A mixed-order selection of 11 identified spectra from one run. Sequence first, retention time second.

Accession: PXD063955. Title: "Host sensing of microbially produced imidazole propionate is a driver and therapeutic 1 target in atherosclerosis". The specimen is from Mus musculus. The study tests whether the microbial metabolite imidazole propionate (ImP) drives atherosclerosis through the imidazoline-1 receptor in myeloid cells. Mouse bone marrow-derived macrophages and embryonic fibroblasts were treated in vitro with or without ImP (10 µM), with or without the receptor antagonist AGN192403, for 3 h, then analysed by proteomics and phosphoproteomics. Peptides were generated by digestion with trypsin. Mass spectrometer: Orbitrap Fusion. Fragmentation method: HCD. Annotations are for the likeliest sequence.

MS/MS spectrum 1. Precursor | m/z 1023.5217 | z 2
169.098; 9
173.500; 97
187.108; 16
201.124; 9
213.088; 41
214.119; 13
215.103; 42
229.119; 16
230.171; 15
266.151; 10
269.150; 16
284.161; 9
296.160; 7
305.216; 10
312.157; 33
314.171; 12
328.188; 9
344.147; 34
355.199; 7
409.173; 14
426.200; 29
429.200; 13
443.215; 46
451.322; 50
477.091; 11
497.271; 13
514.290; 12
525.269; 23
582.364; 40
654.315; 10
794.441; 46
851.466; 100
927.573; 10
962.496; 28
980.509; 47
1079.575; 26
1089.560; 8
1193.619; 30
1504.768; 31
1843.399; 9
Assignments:
451.32	y1 +K[TMTpro]
582.36	y2 +M
794.44	y4 +PD
851.47	y5 +G
980.51	y6 +E
1079.58	y7 +V
1193.62	y8 +N
1504.77	y11 +PDV
215.10	b2 +VD
328.19	b3 +I
443.22	b4 +D
962.50	y6-18
187.11	a2
201.12	internal DI-28
213.09	internal PD
214.12	internal VN
229.12	internal DI
312.16	internal DVP
344.15	internal DID
426.20	internal PDVN
525.27	internal PDVNV
654.32	internal PDVNVE
305.22	cleaved tag
Assignment: VDIDVPDVNVEGPDMK[TMTpro]
Certainty: 0.99
tR = 208.5 min

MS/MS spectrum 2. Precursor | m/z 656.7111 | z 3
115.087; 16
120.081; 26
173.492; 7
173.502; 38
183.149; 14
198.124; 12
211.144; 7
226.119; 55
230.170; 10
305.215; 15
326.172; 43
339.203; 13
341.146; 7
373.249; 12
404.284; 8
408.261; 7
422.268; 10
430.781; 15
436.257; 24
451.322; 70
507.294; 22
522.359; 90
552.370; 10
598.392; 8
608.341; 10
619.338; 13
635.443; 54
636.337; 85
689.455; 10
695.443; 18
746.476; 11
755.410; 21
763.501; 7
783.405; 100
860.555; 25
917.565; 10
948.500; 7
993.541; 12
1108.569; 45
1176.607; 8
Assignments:
451.32	y1 +K[TMTpro]
522.36	y2 +A
635.44	y3 +L
763.50	y4 +Q
860.56	y5 +P
430.78	y5^2
436.26	b1 +[TMTpro]-M
507.29	b2 +A
636.34	b3 +E
783.41	b4 +F
993.54	b6 +PL
1108.57	b7 +D
746.48	y4-17
422.27	y5-17^2
408.26	a1
608.34	a3
755.41	a4
183.15	internal PL-28
198.12	internal PQ-28
211.14	internal PL
226.12	internal PQ
326.17	internal PLD
339.20	internal PQL
341.15	internal DPQ
120.08	immonium F
305.22	cleaved tag
Assignment: [TMTpro]-MAEFPLDPQLAK[TMTpro]
Certainty: 0.99
tR = 260.1 min

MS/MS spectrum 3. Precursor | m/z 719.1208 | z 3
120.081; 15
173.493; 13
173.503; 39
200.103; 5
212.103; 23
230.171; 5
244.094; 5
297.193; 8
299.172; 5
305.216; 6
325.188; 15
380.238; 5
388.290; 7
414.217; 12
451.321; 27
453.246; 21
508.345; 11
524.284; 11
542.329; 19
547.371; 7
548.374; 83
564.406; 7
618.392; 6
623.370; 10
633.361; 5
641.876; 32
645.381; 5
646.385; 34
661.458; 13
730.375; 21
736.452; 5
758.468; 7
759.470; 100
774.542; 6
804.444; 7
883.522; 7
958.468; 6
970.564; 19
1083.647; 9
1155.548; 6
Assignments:
451.32	y1 +K[TMTpro]
548.37	y2 +P
661.46	y3 +L
774.54	y4 +L
646.39	b4
759.47	b5 +L
970.56	b7 +PN
1083.65	b8 +I
618.39	a4
200.10	internal QA
212.10	internal PN
299.17	internal QAV
325.19	internal LPN
453.25	internal PNIQ
524.28	internal PNIQA
305.22	cleaved tag
Assignment: [TMTpro]-QGGVLPNIQAVLLPK[TMTpro]
Certainty: 0.99
tR = 299.2 min

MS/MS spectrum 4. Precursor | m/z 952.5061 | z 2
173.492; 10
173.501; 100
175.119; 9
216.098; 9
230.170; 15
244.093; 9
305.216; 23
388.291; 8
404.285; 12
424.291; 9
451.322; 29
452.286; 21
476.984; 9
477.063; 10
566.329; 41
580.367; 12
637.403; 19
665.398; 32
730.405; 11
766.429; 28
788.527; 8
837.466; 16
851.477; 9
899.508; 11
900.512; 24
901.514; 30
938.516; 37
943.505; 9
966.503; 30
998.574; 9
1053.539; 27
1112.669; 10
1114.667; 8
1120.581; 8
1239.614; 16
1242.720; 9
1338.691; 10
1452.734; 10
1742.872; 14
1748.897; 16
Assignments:
451.32	y1 +K[TMTpro]
580.37	y2 +E
766.43	y4 +GQ[Deamidated]
837.47	y5 +A
938.52	y6 +T
1053.54	y7 +D
1239.61	y8 +W
1338.69	y9 +V
1452.73	y10 +N
452.29	b1 +[TMTpro]-F
566.33	b2 +N
665.40	b3 +V
851.48	b4 +W
966.50	b5 +D
1120.58	b7-18
424.29	a1
637.40	a3
943.51	prec-18^2
305.22	cleaved tag
Assignment: [TMTpro]-FNVWDTAGQ[Deamidated]EK[TMTpro]
Certainty: 0.98
tR = 193.9 min

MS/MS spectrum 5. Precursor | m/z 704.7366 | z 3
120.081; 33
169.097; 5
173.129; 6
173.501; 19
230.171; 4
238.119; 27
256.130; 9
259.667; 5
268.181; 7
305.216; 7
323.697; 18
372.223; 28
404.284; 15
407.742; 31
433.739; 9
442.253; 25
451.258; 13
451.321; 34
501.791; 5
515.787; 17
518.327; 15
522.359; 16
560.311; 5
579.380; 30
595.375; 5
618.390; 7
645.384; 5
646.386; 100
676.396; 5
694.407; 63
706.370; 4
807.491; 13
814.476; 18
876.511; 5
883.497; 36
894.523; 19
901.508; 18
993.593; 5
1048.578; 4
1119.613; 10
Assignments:
451.32	y1 +K[TMTpro]
522.36	y2 +A
579.38	y3 +G
694.41	y4 +N[Deamidated]
807.49	y5 +L
894.52	y6 +S
993.59	y7 +V
404.28	b1 +[TMTpro]-V
518.33	b2 +N
646.39	b3 +Q
814.48	b5 +PA
901.51	b6 +S
1048.58	b7 +F
1119.61	b8 +A
676.40	y4-18
876.51	y6-18
883.50	b6-18
618.39	a3
169.10	internal PA
238.12	internal PAS-18
256.13	internal PAS
120.08	immonium F
305.22	cleaved tag
Assignment: [TMTpro]-VNQPASFAVSLN[Deamidated]GAK[TMTpro]
Certainty: 0.99
tR = 188.6 min

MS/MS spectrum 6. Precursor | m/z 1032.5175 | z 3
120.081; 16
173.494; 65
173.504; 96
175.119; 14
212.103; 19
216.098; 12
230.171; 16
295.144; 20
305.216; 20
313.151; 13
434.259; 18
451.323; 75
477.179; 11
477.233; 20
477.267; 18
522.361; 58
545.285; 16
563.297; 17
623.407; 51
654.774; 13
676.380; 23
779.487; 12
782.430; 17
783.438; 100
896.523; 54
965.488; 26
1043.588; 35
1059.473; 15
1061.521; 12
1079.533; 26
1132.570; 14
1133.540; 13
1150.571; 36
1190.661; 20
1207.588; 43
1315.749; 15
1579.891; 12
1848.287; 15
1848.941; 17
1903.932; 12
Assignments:
451.32	y1 +K[TMTpro]
522.36	y2 +A
623.41	y3 +T
783.44	y4 +C[Carbamidomethyl]
896.52	y5 +I
1043.59	y6 +F
1190.66	y7 +F
563.30	b6
676.38	b7 +L
965.49	b10 +SMA
1079.53	b11 +N
1150.57	b12 +A
1207.59	b13 +G
545.29	b6-18
1061.52	b11-18
1132.57	b12-18
1133.54	b12-17
212.10	internal PN
216.10	internal NT
295.14	internal FF
313.15	internal PNT
120.08	immonium F
305.22	cleaved tag
Assignment: HTGPGILSMANAGPNTNGSQFFIC[Carbamidomethyl]TAK[TMTpro]
Certainty: 0.99
tR = 219.0 min

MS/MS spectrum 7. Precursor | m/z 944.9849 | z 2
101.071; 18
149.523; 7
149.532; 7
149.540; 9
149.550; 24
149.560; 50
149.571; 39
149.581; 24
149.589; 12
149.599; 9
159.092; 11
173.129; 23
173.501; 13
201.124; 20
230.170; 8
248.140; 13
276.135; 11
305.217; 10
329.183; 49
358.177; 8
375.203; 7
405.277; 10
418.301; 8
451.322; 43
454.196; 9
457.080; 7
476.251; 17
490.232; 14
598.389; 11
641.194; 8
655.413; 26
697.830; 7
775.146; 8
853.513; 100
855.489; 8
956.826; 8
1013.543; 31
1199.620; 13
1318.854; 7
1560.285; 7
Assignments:
451.32	y1 +K[TMTpro]
598.39	y2 +F
655.41	y3 +G
853.51	y5 +PT
1013.54	y6 +C[Carbamidomethyl]
1199.62	y7 +W
201.12	b2 +SI
329.18	b3 +Q
476.25	b4 +F
173.13	a2
248.14	internal QF-28
276.14	internal QF
375.20	internal QFV
490.23	internal QFVD
101.07	immonium Q
159.09	immonium W
305.22	cleaved tag
Assignment: SIQFVDWC[Carbamidomethyl]PTGFK[TMTpro]
Certainty: 0.99
tR = 258.2 min

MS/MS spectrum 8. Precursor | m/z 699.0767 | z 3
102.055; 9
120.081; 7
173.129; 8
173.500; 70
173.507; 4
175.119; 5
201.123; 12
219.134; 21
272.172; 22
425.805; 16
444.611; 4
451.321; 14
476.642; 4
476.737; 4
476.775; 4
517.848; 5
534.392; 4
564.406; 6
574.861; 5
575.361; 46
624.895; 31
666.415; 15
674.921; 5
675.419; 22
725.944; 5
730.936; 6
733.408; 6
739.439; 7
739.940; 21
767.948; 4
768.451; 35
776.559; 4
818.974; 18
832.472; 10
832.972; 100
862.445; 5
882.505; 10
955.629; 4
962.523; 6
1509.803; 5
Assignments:
219.13	y2 +SL
425.81	b2^2 +[TMTpro]-K[TMTpro]L
517.85	b4^2 +PS
575.36	b5^2 +D
624.90	b6^2 +V
675.42	b7^2 +T
739.94	b8^2 +E
768.45	b9^2 +G
832.97	b10^2 +E
882.51	b11^2 +V
201.12	y2-18
666.42	b7-18^2
730.94	b8-18^2
102.06	immonium E
Assignment: [TMTpro]-K[TMTpro]LPSDVTEGEVISL
Certainty: 0.99
tR = 237.3 min

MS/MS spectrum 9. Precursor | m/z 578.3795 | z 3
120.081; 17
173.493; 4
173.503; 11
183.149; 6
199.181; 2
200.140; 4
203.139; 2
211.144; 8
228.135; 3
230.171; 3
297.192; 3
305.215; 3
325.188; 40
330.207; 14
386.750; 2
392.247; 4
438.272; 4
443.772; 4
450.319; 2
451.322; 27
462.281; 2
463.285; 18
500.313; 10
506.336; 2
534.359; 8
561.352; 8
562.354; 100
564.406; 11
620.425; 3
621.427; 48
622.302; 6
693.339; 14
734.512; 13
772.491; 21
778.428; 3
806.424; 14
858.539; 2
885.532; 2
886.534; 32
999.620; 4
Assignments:
451.32	y1 +K[TMTpro]
564.41	y2 +L
621.43	y3 +G
734.51	y4 +I
392.25	b1 +[TMTpro]-S
463.29	b2 +A
562.35	b3 +V
772.49	b5 +PL
886.53	b6 +N
999.62	b7 +L
534.36	a3
858.54	a6
183.15	internal PL-28
200.14	internal LN-28
211.14	internal PL
228.14	internal LN
325.19	internal PLN
438.27	internal PLNL
305.22	cleaved tag
Assignment: [TMTpro]-SAVPLNLIGLK[TMTpro]
Certainty: 0.99
tR = 278.7 min

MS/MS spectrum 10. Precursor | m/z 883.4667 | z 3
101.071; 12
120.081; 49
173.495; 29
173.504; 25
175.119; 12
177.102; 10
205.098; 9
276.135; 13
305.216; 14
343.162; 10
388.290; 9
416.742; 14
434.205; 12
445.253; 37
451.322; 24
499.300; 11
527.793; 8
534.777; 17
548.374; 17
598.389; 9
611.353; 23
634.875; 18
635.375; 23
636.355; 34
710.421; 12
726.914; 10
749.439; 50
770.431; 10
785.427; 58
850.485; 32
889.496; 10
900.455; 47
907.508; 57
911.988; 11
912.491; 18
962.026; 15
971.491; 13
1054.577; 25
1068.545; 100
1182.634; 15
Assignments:
175.12	y1 +R
499.30	y4 +PVQ
785.43	y7 +GQT
900.46	y8 +N[Deamidated]
971.49	y9 +A
1068.55	y10 +P
534.78	y10^2
636.36	b3 +[TMTpro]-TET
749.44	b4 +I
850.49	b5 +T
907.51	b6 +G
1054.58	b7 +F
1182.63	b8 +Q
889.50	b6-18
177.10	internal GF-28
205.10	internal GF
276.14	internal FQ
343.16	internal QVD
434.21	internal TGFQ
101.07	immonium Q
120.08	immonium F
305.22	cleaved tag
Assignment: [TMTpro]-TETITGFQVDAIPAN[Deamidated]GQTPVQR
Certainty: 0.99
tR = 212.6 min

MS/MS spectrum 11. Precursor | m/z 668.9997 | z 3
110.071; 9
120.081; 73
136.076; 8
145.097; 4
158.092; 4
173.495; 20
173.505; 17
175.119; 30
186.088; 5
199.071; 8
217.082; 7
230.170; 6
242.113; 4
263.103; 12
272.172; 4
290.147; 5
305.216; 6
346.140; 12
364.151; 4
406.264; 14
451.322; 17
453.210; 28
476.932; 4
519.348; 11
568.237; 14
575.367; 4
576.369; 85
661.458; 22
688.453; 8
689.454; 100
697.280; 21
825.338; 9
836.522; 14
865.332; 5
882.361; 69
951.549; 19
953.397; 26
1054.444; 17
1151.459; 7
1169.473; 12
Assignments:
175.12	y1 +R
290.15	y2 +D
453.21	y3 +Y
568.24	y4 +D
697.28	y5 +E
825.34	y6 +Q
882.36	y7 +G
953.40	y8 +A
1054.44	y9 +T
1169.47	y10 +D
406.26	b1 +[TMTpro]-T
519.35	b2 +L
576.37	b3 +G
689.45	b4 +L
836.52	b5 +F
951.55	b6 +D
158.09	y1-17
865.33	y7-17
1151.46	y10-18
661.46	a4
186.09	internal GQ
199.07	internal DT-18
217.08	internal DT
263.10	internal FD
346.14	internal FDT-18
364.15	internal FDT
120.08	immonium F
136.08	immonium Y
305.22	cleaved tag
Assignment: [TMTpro]-TLGLFDTAGQEDYDR
Certainty: 0.99
tR = 197.5 min